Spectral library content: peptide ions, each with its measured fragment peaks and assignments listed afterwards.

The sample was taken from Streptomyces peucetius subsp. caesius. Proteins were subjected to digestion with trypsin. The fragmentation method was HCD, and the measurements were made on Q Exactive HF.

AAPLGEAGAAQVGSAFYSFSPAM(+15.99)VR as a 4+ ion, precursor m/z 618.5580
175.12 286 y1
183.11 104
183.15 256
185.13 169
187.07 107
197.13 155
198.09 161 internal GSA-H2O
200.10 255 internal AGA
200.14 112
201.09 105
205.10 88
207.11 172
209.13 125
211.14 137
215.14 102
216.10 99 internal GSA
224.51 118
224.54 163
226.12 145
235.11 91
240.14 187 b3
242.19 88
254.15 88
263.16 111 y5-CH4SO²⁺
268.17 112 internal PLG
283.14 160
295.16 393 y5²⁺
301.52 123
311.14 118
315.20 165
334.18 122
337.15 113
338.68 108 y6²⁺
363.17 84 internal GSAF
380.16 111
397.21 244 internal PLGE
428.26 158 y4-CH4SO
468.25 156 internal PLGEA
492.26 124 y4
525.32 748
539.28 133 b6
568.31 93
589.31 999 y5
596.31 431
612.35 553 y6-CH4SO
639.35 89 a8
667.34 205 b8
670.35 92
676.35 528 y6
678.34 115
701.42 86
738.38 187 b9
751.39 104
759.41 231 y7-CH4SO
777.40 108
795.41 348
823.41 295 y7
846.45 232 y8-CH4SO
910.45 321 y8
911.44 175
937.46 115 b11
1009.51 177 y9-CH4SO
1073.50 177 y9
1220.59 91 y10
Assignment confidence: confident, 99%

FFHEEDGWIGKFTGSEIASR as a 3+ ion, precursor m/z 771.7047
159.09 202 Imm-W
169.10 62
173.09 73
175.12 249 y1
185.16 80
186.12 499 internal GK
200.14 73
224.35 85
232.14 136
239.11 58 internal HE-CO
267.11 205 internal HE
267.15 220 a2
285.14 88 internal FH
333.19 143 y3
378.14 67
387.20 81
414.19 124 b3-H2O
432.20 343 b3
446.27 210 y4
510.72 73
511.18 91 internal HEED
548.30 107 y10²⁺
561.25 104 b4
572.28 105
575.31 65 y5
576.81 99 y11²⁺
591.28 63
600.28 59
657.84 148
658.35 110
662.35 154 y6
673.66 215 y18³⁺
701.32 166
719.37 590 y7
754.27 136
754.90 70 y14²⁺
773.47 717
802.41 56 y8-H2O
805.31 69 b6
820.42 821 y8
822.41 72
862.34 131 b7
867.36 96
868.39 60
876.92 72 y16²⁺
877.43 103 y16²⁺+i
901.45 107
933.45 56
941.44 80
941.96 99
942.44 92
949.47 63 y9-H2O
967.48 999 y9
1005.53 76
1009.98 90 y18²⁺
1020.42 143 a8
1048.42 278 b8
1095.58 112 y10
1152.60 552 y11
1161.50 138 b9
1218.52 81 b10
1265.69 140 y12
1266.67 75
1312.63 67
Assignment confidence: confident, 99%

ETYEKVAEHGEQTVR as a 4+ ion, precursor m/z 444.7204
129.10 502
130.09 51
136.08 999 Imm-Y
140.07 315
141.10 56
147.05 55
155.08 48
166.11 87
167.08 48
169.06 55
175.12 358 y1
181.10 67
185.09 107
186.12 120
187.14 174
201.12 42
213.09 70 b2-H2O
215.14 138
223.63 68
224.13 129
224.16 78
237.12 66
240.13 229
249.10 81
265.12 92
274.19 97 y2
283.00 45
293.11 86
301.52 88
306.12 52
307.16 114
320.14 46
322.19 63
331.22 96
359.03 89
366.72 42
375.23 80 y3
394.23 40
405.20 53 y7-NH3²⁺
407.21 52
413.71 164 y7²⁺
422.74 73
437.92 36
450.24 62
486.27 63 y4-NH3
503.29 69 y4
513.76 91 y9²⁺
514.25 52
516.26 64
522.24 44
558.80 44
563.29 62 y10²⁺
613.32 126
630.39 51
657.33 77
667.42 53
672.34 94 y6-NH3
689.36 261 y6
826.41 77 y7
1026.50 47 y9
1267.82 43
1629.07 51
Assignment confidence: confident, 99%

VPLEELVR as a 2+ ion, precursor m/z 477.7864
70.07 999 Imm-P
72.08 437 Imm-V
84.04 86 Imm-E-H2O
84.08 71
86.10 569 Imm-L/I
101.07 36
102.06 90 Imm-E
104.05 102
110.07 102
112.09 24 Imm-R-NH3
115.09 55
120.08 258
127.05 35
129.10 107
130.07 29
136.08 129
143.08 55
143.12 43
147.11 38
155.08 27
157.13 44
158.09 44 y1-NH3
169.13 160 a2
171.11 39
171.15 28
175.09 60
175.12 220 y1
183.15 530 internal PL-CO
197.13 136 b2
199.14 24
199.18 26
201.09 33
201.12 36
203.09 41
211.14 228 internal PL
215.14 38 internal LE-CO
233.17 26
237.13 24
243.13 30 internal LE
244.09 27
246.16 51
251.15 24
255.14 36
272.12 30
272.17 42
274.19 43 y2
301.50 24
340.19 44 internal PLE
366.18 24
387.27 88 y3
428.25 552 y7²⁺
456.30 36
467.26 66
514.93 52
515.26 31
516.32 165 y4
517.79 26
529.25 28
585.34 37
627.35 41 y5-H2O
645.36 504 y5
694.35 27
758.44 344 y6
855.49 89 y7
Assignment confidence: confident, 99%

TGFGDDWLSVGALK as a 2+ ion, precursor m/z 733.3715
103.05 58
120.08 999 Imm-F
129.10 91 y1-H2O
130.07 17
130.09 44 y1-NH3
131.08 52 a2
136.08 41
147.11 118 y1
159.08 107 b2
159.09 77 Imm-W
169.13 22
171.11 20
173.13 24 internal LS-CO
175.12 34
177.10 111 internal GF-CO
183.11 21 internal LS-H2O
185.09 16
185.13 17 internal AL
186.09 24
197.13 23
200.10 16
201.12 15 internal LS
205.10 92 internal GF
213.16 16
228.13 31 internal VGA
242.19 28 y2-H2O
260.20 121 y2
261.12 18
274.12 16 internal DW-CO
285.16 14
288.13 43 b3-H2O
297.15 18
300.17 16 internal WL
301.50 32
302.11 28 internal DW
306.15 47 b3
315.17 32 internal SVGA
320.12 37 internal FGD
331.23 40 y3
345.16 15 b4-H2O
377.15 22 internal GFGD
388.26 222 y4
396.19 23
400.26 15
410.24 27
428.25 32
435.15 46 internal FGDD
456.32 23
460.18 15 b5-H2O
474.16 29 internal GDDW
478.19 24 b5
487.33 83 y5
574.36 251 y6
575.21 30 b6-H2O
593.22 17 b6
626.40 22
687.44 195 y7
706.41 22
724.86 25 parent-NH3²⁺
873.52 125 y8
943.13 14
988.55 77 y9
1103.57 59 y10
1160.60 191 y11
Assignment confidence: confident, 99%